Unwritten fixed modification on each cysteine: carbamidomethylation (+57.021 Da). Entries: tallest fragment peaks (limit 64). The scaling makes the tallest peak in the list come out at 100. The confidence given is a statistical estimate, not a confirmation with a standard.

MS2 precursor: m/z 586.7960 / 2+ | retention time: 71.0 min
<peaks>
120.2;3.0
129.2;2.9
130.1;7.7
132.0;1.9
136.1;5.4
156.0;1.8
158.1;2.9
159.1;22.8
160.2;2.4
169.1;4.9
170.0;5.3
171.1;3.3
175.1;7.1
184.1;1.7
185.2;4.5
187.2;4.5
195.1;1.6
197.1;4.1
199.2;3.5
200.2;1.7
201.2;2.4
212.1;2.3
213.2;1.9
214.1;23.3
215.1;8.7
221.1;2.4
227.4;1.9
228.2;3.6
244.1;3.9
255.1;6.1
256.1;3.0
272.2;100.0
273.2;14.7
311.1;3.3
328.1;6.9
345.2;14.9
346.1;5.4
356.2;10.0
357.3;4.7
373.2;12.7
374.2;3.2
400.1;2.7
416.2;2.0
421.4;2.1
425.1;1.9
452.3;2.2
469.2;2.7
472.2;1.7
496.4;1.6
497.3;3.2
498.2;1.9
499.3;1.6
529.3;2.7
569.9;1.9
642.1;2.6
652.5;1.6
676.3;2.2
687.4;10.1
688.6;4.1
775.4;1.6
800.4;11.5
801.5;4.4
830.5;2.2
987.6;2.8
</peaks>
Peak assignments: 175.1 (y1 +R), 272.2 (y2 +P), 529.3 (y5 +AAD), 687.4 (y7 +TG), 800.4 (y8 +I), 373.2 (b2 +WW), 158.1 (y1-NH3), 255.1 (y2-NH3), 356.2 (b2-NH3), 345.2 (a2), 374.2 (b2 13C), 801.5 (y8 13C)
Peptide matches:
  WWITGAADPR (99%)
Molecular formula: C55H77N15O14
Calculated monoisotopic mass: 1171.5774 Da
Bonds covered: 5 of 9
Residues the ladder does not order: T4-G5, A6-D8

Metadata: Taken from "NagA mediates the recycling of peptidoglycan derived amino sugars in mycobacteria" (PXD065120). The analysed material came from Mycolicibacterium smegmatis. Sample details: material: whole cells; medium: Middlebrook 7H9; time: mid-exponential phase (OD600 0.8); genotype: wild type. Cleavage enzyme: trypsin. Instrument for these spectra: Orbitrap Fusion. Fragment masses are of low resolution, good to about 0.5 m/z.